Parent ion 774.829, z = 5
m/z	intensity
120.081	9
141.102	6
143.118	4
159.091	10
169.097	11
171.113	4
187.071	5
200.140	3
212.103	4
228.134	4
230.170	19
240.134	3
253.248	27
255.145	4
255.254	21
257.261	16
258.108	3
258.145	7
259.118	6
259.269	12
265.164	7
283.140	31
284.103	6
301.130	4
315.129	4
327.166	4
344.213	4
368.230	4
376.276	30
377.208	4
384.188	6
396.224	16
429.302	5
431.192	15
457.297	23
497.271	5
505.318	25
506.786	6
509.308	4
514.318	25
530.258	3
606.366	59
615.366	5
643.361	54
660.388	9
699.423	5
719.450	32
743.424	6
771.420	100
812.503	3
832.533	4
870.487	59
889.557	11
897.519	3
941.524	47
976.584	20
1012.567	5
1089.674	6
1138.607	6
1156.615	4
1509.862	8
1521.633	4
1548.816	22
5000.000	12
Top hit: [TMT6plex]-GGLGEQVAASGISVWNPAFDVTPANLISGIITEK[TMT6plex] [99%]
Modifications: a TMT 6/10/11-plex tag on the N-terminus and a TMT 6/10/11-plex tag on K34
Elemental formula: C169[13C]8H283N41[15N]2O53
Calculated mass: 3869.0980 Da
Explained intensity: 79%
Observed mass: 3869.109 Da
Order taken from the database: G1-G2, S10-G11, I12-L26
Peak assignments: 120.081 (imm(F)) | 141.102 (internal PA-CO) | 143.118 (internal GL-CO) | 159.091 (imm(W)) | 169.097 (internal PA) | 171.113 (internal GL) | 187.071 (internal GE) | 200.140 (internal QV-CO) | 212.103 (internal NP) | 228.134 (internal QV) | 230.170 (tag ion) | 240.134 (internal SGI-H2O) | 258.108 (internal EQ) | 258.145 (internal SGI) | 283.140 (internal NPA) | 301.130 (internal WN) | 315.129 (internal GEQ) | 344.213 (b2) | 376.276 (y1) | 384.188 (internal TPAN) | 396.224 (internal PANL) | 429.302 (a3) | 431.192 (internal PAFD) | 457.297 (b3) | 505.318 (y2) | 509.308 (internal PANLI) | 514.318 (b4) | 530.258 (internal PAFDV) | 606.366 (y3) | 615.366 (a5) | 643.361 (b5) | 719.450 (y4) | 743.424 (a6) | 771.420 (b6) | 832.533 (y5) | 870.487 (b7) | 889.557 (y6) | 941.524 (b8) | 976.584 (y7) | 1012.567 (b9) | 1089.674 (y8) | 1138.607 (b11-H2O) | 1156.615 (b11)

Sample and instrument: Organism: Lathyrus oleraceus subsp. oleraceus. Experimental condition: material: seed protein isolate. enzyme=trypsin. Tandem mass spectra were obtained on Q Exactive.